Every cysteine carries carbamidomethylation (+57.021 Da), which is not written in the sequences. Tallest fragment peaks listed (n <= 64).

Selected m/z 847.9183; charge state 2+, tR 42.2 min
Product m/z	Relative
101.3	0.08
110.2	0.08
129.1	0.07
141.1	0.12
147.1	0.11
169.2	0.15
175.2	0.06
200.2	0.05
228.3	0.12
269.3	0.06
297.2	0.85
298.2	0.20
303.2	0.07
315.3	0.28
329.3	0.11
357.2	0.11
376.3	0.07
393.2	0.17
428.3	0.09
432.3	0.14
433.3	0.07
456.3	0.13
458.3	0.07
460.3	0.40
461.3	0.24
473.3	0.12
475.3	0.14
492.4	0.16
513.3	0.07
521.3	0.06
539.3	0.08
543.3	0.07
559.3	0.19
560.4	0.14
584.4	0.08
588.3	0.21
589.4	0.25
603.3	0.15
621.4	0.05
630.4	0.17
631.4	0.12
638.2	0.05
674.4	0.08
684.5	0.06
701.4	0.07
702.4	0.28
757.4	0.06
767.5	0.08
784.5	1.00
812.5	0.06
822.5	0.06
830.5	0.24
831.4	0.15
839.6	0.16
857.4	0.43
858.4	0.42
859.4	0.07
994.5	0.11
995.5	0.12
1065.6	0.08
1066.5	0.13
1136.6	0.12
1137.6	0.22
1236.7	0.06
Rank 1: (+26.02)-AAQYVAAHPGEVCPAK [very likely]
Theoretical neutral mass: 1693.8246 Da
Explained intensity: 37%
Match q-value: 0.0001
Measured neutral mass: 1693.822 Da
Fragment annotation: {"147.1": "y1 +K", "315.3": "y3 +PA", "475.3": "y4 +C", "857.4": "y8", "994.5": "y9 +H", "1065.6": "y10 +A", "1136.6": "y11 +A", "169.2": "b2 +(+26.02)-AA", "297.2": "b3 +Q", "460.3": "b4 +Y", "559.3": "b5 +V", "630.4": "b6 +A", "701.4": "b7 +A", "129.1": "y1-H2O", "200.2": "y2-H2O", "458.3": "y4-NH3", "684.5": "b7-NH3", "141.1": "a2", "269.3": "a3", "432.3": "a4", "110.2": "H immonium"}

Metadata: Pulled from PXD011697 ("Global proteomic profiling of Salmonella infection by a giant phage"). Sample: Salmonella phage SPN3US. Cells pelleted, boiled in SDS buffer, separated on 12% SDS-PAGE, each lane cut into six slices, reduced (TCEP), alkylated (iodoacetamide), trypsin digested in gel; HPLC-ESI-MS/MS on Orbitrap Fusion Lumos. Sample details: material: cells; medium: M9CA medium with glucose. Peptides were generated by digestion with trypsin. Acquisition was done on Orbitrap Fusion Lumos. Expect fragment mass errors of up to 0.5 m/z.